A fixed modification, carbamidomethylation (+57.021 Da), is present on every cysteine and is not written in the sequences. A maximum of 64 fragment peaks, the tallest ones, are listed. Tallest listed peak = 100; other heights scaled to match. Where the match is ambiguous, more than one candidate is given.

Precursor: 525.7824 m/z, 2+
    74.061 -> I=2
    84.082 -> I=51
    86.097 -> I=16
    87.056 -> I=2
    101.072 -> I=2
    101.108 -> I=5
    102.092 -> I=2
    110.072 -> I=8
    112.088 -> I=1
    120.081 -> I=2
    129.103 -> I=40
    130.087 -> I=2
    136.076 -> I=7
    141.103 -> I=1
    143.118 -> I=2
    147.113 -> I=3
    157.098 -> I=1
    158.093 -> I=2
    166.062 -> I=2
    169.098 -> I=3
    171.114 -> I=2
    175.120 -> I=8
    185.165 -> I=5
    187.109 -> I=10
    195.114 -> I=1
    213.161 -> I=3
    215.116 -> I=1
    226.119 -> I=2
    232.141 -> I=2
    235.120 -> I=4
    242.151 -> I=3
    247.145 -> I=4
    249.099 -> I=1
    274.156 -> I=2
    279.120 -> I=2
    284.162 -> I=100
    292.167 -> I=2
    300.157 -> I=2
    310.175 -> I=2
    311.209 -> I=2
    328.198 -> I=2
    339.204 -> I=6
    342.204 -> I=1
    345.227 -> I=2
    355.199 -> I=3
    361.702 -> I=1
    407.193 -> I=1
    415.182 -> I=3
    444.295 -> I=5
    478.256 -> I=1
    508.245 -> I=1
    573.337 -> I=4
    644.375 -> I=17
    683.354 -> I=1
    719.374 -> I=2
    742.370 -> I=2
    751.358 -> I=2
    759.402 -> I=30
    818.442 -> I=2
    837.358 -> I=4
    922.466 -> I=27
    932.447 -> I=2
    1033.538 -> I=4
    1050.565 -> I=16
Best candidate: KYDAEVIGR
Conf.: firm, 99%
Mods: none
Elemental formula: C46H75N13O15
Calculated monoisotopic mass: 1049.5506 Da
Error: -0.3 ppm
Explained intensity: 46%
Cleavages seen: 8 of 8
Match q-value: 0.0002
Measured neutral mass: 1049.550 Da
Marked peaks: Imm-K-NH3 84.08, Imm-L/I 86.10, a1 101.11, Imm-R-NH3 112.09, Imm-Y 136.08, y1-NH3 158.09, y1 175.12, y2-NH3 215.12, y2 232.14, b2-H2O 274.16, b2 292.17, internal AEV 300.16, y3-NH3 328.20, internal EVI 342.20, y3 345.23, b3 407.19, internal DAEV 415.18, y4 444.30, y5 573.34, y6 644.38, y7-NH3 742.37, y7 759.40, y8 922.47, precursor 1050.57

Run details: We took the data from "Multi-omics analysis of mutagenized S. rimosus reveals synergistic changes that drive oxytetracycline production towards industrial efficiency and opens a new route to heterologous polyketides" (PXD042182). organism=Streptomyces rimosus subsp. rimosus. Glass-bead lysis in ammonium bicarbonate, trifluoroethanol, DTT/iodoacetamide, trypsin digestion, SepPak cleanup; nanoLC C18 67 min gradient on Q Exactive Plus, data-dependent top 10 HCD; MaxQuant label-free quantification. Sample details: material: cells. Proteolytic enzyme: trypsin. Fragment m/z values are singly charged equivalents where a charge could be assigned, and as recorded otherwise.